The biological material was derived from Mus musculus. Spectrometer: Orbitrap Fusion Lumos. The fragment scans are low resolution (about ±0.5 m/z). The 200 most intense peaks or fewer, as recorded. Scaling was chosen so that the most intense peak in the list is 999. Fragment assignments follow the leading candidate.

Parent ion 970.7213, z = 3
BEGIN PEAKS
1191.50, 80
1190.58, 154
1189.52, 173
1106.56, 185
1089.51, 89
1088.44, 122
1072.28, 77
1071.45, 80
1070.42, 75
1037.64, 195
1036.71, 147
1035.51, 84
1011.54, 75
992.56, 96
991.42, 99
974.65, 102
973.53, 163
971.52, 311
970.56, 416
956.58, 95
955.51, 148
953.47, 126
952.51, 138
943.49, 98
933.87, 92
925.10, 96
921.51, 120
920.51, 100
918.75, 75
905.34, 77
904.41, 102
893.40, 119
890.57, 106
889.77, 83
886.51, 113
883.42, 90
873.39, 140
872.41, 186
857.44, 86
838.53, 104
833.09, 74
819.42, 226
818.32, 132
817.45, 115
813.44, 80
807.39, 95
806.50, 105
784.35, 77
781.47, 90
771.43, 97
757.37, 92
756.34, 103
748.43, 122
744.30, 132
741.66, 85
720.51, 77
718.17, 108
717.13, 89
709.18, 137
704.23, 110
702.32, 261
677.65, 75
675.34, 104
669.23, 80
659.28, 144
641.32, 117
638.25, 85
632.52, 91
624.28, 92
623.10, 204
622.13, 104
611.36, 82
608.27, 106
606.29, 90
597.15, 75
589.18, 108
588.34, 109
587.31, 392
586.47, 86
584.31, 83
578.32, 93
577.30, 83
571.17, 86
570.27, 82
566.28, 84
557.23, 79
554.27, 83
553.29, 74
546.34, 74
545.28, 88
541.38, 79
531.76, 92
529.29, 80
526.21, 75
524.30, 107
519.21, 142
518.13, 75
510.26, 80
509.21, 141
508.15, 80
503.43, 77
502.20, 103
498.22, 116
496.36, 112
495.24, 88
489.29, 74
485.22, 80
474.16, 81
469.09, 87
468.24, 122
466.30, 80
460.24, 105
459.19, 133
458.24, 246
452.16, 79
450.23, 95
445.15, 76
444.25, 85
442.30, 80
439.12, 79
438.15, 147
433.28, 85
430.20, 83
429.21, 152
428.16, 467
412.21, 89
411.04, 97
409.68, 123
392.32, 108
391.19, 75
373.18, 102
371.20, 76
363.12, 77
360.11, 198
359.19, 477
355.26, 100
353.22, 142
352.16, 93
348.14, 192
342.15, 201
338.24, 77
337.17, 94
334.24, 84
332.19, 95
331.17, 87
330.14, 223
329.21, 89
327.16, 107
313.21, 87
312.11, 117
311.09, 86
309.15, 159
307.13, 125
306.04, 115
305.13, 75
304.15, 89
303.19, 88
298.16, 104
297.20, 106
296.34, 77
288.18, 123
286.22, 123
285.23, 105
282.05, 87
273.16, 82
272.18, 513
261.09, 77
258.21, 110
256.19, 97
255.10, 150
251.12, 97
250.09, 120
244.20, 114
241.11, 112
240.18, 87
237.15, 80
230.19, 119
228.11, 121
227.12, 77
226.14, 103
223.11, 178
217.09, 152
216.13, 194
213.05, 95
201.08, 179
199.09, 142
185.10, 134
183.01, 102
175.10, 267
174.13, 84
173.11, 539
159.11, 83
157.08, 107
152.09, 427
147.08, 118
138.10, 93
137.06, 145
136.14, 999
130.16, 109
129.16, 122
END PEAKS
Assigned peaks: none
Candidate peptides: unknown
Measured neutral mass: 2909.142 Da